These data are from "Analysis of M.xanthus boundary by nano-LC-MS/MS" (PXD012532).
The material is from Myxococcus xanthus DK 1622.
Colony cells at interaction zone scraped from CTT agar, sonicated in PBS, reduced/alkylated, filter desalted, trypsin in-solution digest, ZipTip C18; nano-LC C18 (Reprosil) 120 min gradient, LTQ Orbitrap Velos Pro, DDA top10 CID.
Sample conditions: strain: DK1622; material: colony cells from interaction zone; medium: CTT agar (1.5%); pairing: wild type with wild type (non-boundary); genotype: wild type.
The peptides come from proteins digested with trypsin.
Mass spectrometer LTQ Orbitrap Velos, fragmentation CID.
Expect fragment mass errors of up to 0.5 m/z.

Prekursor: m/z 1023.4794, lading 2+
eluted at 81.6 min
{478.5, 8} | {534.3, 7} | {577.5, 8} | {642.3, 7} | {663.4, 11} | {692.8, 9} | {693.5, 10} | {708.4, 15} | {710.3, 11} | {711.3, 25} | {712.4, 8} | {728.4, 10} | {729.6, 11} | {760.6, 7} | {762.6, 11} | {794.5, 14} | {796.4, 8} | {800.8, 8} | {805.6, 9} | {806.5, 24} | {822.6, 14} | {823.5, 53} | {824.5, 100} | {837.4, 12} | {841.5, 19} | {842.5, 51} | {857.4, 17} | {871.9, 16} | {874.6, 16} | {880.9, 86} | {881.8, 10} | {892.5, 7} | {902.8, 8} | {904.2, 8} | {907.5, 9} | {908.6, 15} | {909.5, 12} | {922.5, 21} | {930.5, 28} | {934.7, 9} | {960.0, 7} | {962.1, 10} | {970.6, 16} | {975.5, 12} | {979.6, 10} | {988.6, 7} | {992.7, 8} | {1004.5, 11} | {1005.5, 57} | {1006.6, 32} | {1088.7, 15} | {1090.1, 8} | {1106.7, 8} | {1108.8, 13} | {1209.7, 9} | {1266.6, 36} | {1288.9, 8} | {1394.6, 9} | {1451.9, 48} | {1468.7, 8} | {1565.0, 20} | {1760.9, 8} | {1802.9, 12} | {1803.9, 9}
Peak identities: y4 at 534.3; b6-H2O at 577.5; y5 at 663.4; b8-H2O at 762.6; y6 at 794.5; y15++ at 880.9; y7 at 922.5; b11-H2O at 1106.7; y8 at 1108.8; y9 at 1209.7; y10 at 1266.6; y11 at 1394.6; y12 at 1451.9; y13 at 1565.0; y15 at 1760.9
Possible sequences:
#1 VSVPVLGQGTWQMEEDDR (secure)
Modifications: none
Theoretical neutral mass: 2044.9524 Da
Error: -4.0 ppm
Share of listed intensity explained: 28%
Taxon: Myxococcus xanthus
Residues the ladder does not order: V1-V3, P4-V5, E15-R18